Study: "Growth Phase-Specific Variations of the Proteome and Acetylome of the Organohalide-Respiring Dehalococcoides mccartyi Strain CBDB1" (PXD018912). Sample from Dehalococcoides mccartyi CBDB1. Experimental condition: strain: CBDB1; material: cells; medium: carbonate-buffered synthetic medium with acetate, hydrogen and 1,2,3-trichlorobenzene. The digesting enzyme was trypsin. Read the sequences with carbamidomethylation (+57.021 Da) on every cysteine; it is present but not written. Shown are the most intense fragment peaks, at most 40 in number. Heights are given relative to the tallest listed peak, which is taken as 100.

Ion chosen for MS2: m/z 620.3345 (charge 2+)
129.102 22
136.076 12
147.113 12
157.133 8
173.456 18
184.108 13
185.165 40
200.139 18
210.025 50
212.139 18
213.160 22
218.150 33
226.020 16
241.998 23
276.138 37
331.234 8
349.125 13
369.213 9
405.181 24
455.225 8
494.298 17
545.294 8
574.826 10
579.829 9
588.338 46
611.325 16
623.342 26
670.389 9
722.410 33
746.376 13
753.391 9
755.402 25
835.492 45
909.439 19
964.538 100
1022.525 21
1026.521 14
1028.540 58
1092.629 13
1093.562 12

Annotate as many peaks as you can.
129.102 y1-18
136.076 Imm-Y
147.113 y1
185.165 internal LV-28
200.139 y2-18
212.139 b2-64
213.160 internal LV
218.150 y2
276.138 b2
331.234 y3
405.181 b3
455.225 b7^2
494.298 y4
588.338 p-64^2
611.325 p-18^2
623.342 y5
722.410 y6
746.376 b6
835.492 y7
909.439 b7
964.538 y8
1022.525 b8
1092.629 y9
1093.562 b9

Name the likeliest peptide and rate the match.
M[Oxidation]KELVEYIAK (high)